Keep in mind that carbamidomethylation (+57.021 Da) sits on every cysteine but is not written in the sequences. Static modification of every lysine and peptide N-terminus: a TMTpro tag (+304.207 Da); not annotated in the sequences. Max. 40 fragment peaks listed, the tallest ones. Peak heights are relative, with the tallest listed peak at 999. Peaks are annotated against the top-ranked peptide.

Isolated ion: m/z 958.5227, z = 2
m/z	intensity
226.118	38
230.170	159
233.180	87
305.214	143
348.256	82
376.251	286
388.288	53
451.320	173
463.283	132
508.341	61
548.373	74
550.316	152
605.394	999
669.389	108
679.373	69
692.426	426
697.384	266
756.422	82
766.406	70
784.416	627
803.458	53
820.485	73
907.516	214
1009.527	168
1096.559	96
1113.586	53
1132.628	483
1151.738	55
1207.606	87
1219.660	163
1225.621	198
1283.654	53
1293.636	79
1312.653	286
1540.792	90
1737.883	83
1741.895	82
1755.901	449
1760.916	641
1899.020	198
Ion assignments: 451.320 y1 +K | 508.341 y2 +G | 605.394 y3 +P | 692.426 y4 +S | 820.485 y5 +Q | 907.516 y6 +S | 1132.628 y8 +PQ | 1219.660 y9 +S | 1540.792 y12 +SSF | 376.251 b1 +A | 463.283 b2 +S | 550.316 b3 +S | 697.384 b4 +F | 784.416 b5 +S | 1009.527 b7 +PQ | 1096.559 b8 +S | 803.458 y5-17 | 679.373 b4-18 | 766.406 b5-18 | 1293.636 b10-18 | 348.256 a1 | 669.389 a4 | 756.422 a5 | 226.118 int PQ | 305.214 whole tag
Matches:
- ASSFSPQSQSPGK 0.99
Modified residues: only the fixed ones
Molecular formula: C71[13C]14H136N18[15N]4O27
Calculated monoisotopic mass: 1915.0296 Da
Mass error: +0.6 ppm
Share of listed intensity explained: 67%
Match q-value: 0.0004
Species: Python bivittatus

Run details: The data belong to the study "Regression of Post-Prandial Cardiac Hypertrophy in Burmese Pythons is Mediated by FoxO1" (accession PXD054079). Species of origin: Python bivittatus. Sample details: material: heart ventricle tissue; mixed: pooled feeding timepoints (TMT multiplex). Digestion protease: trypsin. Acquisition was done on Q Exactive HF-X. Processing: isotope clusters collapsed and converted to charge 1; other peaks left as measured.